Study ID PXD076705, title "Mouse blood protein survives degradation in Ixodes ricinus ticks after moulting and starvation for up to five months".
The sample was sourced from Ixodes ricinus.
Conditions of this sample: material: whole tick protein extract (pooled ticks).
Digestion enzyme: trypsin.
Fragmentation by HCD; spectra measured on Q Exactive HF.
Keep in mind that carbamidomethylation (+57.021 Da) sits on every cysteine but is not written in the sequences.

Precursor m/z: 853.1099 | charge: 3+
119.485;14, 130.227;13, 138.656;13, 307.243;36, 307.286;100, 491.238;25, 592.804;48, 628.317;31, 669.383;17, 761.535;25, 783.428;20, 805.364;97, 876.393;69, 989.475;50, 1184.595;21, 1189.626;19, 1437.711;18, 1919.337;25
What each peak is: y4 at 491.238; y7 at 805.364; y8 at 876.393; y9 at 989.475; b5 at 669.383; b6 at 783.428; b9 at 1184.595; b9²⁺ at 592.804; b10²⁺ at 628.317
Peptide candidates: {"RQVWVNCQLALSILAGQEGCVR": 0.90}
PTMs: only the fixed ones | Elemental formula: C109H181N35O32S2